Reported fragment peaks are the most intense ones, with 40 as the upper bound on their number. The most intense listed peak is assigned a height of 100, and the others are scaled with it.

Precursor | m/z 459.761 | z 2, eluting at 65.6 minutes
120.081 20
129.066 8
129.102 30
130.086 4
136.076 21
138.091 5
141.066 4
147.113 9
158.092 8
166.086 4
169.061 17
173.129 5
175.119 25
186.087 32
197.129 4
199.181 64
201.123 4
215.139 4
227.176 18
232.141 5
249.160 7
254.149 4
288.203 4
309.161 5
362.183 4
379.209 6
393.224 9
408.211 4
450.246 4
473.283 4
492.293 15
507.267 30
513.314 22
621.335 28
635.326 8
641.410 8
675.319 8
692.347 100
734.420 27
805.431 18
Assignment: LLGQGAFGR, 99%
Mods: none
Theoretical neutral mass: 917.5083 Da
Explained intensity: 59%
Cleavages seen: 8 of 8
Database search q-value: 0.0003
Neutral mass: 917.507 Da
Matched peaks: 120.081 is imm. F, 129.066 is int(GA), 158.092 is y1-NH3, 175.119 is y1, 186.087 is int(GQ), 199.181 is a2, 227.176 is b2, 232.141 is y2, 362.183 is y3-NH3, 379.209 is y3, 450.246 is y4, 507.267 is y5, 635.326 is y6, 675.319 is y7-NH3, 692.347 is y7, 805.431 is y8

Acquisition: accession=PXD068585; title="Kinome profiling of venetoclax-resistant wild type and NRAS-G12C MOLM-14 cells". Sampled organism(s): Homo sapiens. Proteins were cut into peptides with trypsin. How were the spectra acquired? On Q Exactive HF, using HCD.